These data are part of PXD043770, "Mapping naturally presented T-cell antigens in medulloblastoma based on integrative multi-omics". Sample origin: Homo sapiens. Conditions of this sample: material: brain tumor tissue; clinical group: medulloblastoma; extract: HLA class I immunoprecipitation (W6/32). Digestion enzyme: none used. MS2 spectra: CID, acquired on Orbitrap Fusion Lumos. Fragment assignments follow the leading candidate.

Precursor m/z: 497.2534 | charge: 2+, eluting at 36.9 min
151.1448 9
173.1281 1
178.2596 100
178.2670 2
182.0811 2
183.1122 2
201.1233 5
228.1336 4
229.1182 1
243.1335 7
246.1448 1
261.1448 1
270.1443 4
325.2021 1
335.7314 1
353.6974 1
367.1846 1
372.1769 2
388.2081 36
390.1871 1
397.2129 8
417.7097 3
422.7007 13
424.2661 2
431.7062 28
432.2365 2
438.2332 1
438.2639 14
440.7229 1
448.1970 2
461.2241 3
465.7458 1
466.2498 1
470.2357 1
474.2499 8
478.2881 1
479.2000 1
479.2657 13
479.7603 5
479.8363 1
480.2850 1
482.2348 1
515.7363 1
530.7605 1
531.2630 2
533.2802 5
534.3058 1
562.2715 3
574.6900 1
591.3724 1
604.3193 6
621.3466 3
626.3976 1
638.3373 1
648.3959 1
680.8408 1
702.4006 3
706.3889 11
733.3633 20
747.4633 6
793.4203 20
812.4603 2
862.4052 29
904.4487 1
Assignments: {"862.4052": "b8", "431.7062": "b8 2+", "733.3633": "b7", "422.7007": "b8-H2O 2+", "243.1335": "y2-H2O", "604.3193": "b6", "533.2802": "b5", "562.2715": "y5", "461.2241": "y4", "432.2365": "b4", "372.1769": "y3-H2O", "390.1871": "y3", "367.1846": "b7 2+", "261.1448": "y2"}
ID: GRFATAEEI
Confidence: confident, 99%
PTMs: none
Formula: C43H68N12O15
Theoretical neutral mass: 992.4927 Da
Mass error: -0.5 ppm
Matched intensity: 29%
Source protein: Dehydrogenase/reductase SDR family member 6 (BDH2, Q9BUT1)
Position in protein: 209-217
Species: Homo sapiens